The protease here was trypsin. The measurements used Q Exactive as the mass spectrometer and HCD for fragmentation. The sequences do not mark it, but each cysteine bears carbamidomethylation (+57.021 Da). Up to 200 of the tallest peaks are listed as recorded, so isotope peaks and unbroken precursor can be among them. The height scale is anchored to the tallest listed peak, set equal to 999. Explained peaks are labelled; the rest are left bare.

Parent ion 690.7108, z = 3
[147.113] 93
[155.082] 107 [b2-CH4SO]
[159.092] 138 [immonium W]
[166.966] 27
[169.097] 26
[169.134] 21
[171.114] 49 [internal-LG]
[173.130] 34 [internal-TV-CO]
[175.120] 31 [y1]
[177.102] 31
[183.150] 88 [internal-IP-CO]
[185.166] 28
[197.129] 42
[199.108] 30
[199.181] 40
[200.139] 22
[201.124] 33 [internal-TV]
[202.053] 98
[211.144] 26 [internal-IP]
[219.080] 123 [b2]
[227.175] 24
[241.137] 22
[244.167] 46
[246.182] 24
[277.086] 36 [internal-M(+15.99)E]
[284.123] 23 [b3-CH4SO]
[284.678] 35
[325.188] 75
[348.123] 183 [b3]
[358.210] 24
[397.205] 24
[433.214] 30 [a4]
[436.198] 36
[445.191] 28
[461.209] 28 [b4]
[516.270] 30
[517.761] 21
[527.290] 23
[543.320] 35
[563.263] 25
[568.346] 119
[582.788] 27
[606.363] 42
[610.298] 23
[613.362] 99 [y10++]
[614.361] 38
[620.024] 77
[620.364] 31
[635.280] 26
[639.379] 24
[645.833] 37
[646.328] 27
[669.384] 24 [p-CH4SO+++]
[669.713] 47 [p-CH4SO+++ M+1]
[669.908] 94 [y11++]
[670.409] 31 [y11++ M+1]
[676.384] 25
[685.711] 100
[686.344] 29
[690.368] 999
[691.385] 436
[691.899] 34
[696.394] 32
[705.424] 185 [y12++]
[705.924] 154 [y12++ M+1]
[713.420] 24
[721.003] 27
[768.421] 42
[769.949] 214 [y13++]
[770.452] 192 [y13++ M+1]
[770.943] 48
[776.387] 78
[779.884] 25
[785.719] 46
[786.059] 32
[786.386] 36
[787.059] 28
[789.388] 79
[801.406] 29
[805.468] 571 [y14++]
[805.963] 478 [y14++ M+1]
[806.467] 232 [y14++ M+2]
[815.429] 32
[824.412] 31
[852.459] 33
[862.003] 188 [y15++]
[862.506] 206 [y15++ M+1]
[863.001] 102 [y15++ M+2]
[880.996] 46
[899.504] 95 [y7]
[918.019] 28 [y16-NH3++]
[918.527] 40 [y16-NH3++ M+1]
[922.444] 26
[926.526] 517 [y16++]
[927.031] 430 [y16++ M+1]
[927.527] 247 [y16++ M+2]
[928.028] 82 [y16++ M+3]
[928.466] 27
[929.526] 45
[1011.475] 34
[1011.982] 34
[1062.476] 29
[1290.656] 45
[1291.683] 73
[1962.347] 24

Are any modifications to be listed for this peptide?
Yes, namely oxidation on M2.

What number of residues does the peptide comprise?
Number of residues: 18.

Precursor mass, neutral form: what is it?
Evaluating 3 × (m/z − 1.00728) gives 2069.111 Da.

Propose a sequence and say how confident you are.
1. AM(+15.99)EIAEALGRIPQTVLWR - high, 99%

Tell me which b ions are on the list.
b2, b3 and b4.

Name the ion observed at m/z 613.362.
The peak at m/z 613.362 is the ion y10++, which here means the last 10 residues (GRIPQTVLWR), charge 2+.